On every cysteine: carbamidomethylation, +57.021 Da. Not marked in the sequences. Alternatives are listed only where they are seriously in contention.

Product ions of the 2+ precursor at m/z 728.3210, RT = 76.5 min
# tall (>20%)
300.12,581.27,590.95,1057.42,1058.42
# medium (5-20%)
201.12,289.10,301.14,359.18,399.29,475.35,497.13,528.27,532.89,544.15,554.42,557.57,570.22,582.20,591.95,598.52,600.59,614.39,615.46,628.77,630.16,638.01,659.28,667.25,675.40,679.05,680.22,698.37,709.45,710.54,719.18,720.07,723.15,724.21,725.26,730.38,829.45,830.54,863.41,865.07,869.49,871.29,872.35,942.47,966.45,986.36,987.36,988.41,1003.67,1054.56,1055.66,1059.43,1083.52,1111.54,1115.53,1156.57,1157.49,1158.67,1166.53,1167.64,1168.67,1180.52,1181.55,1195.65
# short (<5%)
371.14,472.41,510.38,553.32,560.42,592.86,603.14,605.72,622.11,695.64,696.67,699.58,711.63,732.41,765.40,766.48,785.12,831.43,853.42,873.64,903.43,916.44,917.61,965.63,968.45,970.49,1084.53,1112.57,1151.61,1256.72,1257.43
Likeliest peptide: SLVVADFGCGDCR
ID confidence: 0.99
Modifications: only the fixed ones
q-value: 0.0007
Peptide ends: one end was not made by the enzyme
Explained peaks:
201.12	b2
300.12	b3
399.29	b4
667.25	y5
719.18	parent-18^2
724.21	y6
732.41	b7
871.29	y7
986.36	y8
1057.42	y9
1058.42	y9 13C
1156.57	y10

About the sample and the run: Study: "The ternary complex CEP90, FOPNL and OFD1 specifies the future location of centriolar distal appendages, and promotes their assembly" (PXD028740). The sample under study is from Homo sapiens. Recorded for this sample: strain: HEK293 Flp-In T-REx; material: centrosome-nucleus complexes; extract: streptavidin pull-down (BioID). Proteolysis: trypsin. Recorded with CID fragmentation (instrument: Orbitrap Fusion). MS2 resolution: low (0.5 m/z tolerance).